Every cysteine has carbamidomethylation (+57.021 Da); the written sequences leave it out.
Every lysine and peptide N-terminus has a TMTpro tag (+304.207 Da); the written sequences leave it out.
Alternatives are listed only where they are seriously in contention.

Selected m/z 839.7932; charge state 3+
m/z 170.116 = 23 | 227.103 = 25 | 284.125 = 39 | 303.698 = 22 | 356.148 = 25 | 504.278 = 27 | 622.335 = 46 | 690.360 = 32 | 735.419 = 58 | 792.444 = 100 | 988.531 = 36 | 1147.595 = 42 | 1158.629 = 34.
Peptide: MWLGPEEVLVANALWVTER (prob. 90%)
Precursor mass error: +6.2 ppm
Protein match: TBC1 domain family member 9B (Tbc1d9b, Q5SVR0)
Residues: 1-19
Taxon: Mus musculus
Precursor neutral mass: 2516.358 Da
Order not shown by the fragments: M1-W2, P5-E7, V8-L9, V10-A11, N12-L14, V16-R19
Annotated peaks: 227.103 int(PE); 284.125 int(GPE); 356.148 int(PEE); 504.278 y4; 622.335 b2; 690.360 y5; 735.419 b3; 792.444 b4; 988.531 y8; 1147.595 b7; 1158.629 y10

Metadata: Source organism: Mus musculus. Conditions of this sample: material: medial prefrontal cortex. The sample was digested using trypsin. The measurements were made on Orbitrap Fusion Lumos.